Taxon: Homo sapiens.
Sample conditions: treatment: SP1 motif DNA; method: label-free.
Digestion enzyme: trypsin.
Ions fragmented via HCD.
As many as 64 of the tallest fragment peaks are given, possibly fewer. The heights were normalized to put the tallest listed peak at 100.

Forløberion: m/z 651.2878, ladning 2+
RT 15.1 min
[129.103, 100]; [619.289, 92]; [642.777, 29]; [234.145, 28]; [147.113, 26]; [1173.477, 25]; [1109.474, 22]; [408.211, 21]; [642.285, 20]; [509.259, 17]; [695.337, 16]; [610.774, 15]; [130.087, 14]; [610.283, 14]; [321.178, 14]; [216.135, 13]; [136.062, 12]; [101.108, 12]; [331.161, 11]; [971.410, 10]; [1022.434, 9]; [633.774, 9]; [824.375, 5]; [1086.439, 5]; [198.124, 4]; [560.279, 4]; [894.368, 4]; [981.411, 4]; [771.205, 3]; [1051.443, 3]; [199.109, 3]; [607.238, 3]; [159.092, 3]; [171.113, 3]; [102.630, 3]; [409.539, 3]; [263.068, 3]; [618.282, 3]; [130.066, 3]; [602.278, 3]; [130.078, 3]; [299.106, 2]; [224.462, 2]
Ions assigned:
147.113,y1 +K
234.145,y2 +S
321.178,y3 +S
408.211,y4 +S
509.259,y5 +T
695.337,y6 +W
824.375,y7 +E
971.410,y8 +M[Oxidation]
1086.439,y9 +D
1173.477,y10 +S
216.135,b2 +KS
331.161,b3 +D
607.238,b5 +M[Oxidation]E
894.368,b7 +WT
981.411,b8 +S
129.103,y1-H2O
130.087,y1-NH3
1109.474,y10-CH4SO
198.124,b2-H2O
199.109,b2-NH3
101.108,a1
619.289,parent-CH4SO^2+
642.285,parent-H2O^2+
642.777,parent-NH3^2+
263.068,internal-DM[Oxidation]
159.092,immonium W
Possible identities:
  KSDM[Oxidation]EWTSSSK | very strong
Error: +0.4 ppm | Share of listed intensity explained: 84% | Bond coverage: 10 of 10 | Observed mass: 1300.561 Da | Residues whose order the peaks leave open: none